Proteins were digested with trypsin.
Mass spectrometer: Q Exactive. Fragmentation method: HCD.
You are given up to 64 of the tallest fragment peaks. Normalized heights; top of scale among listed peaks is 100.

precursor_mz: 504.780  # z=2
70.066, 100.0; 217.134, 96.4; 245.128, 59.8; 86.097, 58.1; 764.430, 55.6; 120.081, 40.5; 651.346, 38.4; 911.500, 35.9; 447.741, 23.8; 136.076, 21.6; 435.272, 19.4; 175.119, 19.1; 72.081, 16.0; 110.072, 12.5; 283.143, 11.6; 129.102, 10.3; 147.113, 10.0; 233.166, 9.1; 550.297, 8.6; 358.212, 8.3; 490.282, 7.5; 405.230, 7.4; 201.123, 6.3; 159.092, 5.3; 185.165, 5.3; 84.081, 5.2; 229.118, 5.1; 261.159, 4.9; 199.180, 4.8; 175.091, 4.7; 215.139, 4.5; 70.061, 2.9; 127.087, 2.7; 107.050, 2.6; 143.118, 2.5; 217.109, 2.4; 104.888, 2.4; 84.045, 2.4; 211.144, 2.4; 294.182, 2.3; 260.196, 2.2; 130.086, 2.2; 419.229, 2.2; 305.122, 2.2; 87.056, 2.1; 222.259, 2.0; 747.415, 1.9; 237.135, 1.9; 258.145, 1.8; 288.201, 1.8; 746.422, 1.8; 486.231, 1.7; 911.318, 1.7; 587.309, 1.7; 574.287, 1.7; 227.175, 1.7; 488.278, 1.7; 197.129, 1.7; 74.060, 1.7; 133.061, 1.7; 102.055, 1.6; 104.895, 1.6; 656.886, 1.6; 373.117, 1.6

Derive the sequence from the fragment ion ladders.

With m/z 504.780 and charge 2+, the precursor has a neutral mass of 1007.545 Da.

The y series goes from the C-terminus, and its starting value is water plus a proton (19.018):
y1 175.119: +156.101 = R
y2 288.201: +113.082 = L/I
y3 435.272: +147.071 = F
y4 550.297: +115.025 = D
y5 651.346: +101.049 = T
y6 764.430: +113.084 = L/I
y7 911.500: +147.070 = F
Beyond the last y ion, up to the whole peptide (MH+): 97.05 = P

Series: b; read from: N-terminus; start: a proton (1.007):
b2 245.128: +244.121 = perhaps F + P, or L/I + M (order unknown)
b3 358.212: +113.084 = L/I
b5 574.287: +216.075 = perhaps D + T, or E + S (order unknown)
End of the b ladder to MH+ - H2O: 416.26 = an open gap

Record: peptide PFLTDFLR, matched; mass 1007.544 Da, calculated. Note that the steps do not separate L from I.

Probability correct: 0.99
Peak annotations:
70.066  immonium P
74.060  immonium T
86.097  immonium L/I
120.081  immonium F
175.119  y1
197.129  internal LT-H2O
215.139  internal LT
217.134  a2
233.166  internal FL-CO
245.128  b2
261.159  internal FL
288.201  y2
358.212  b3
435.272  y3
447.741  y7-NH3++
550.297  y4
574.287  b5
651.346  y5
746.422  y6-H2O
764.430  y6
911.500  y7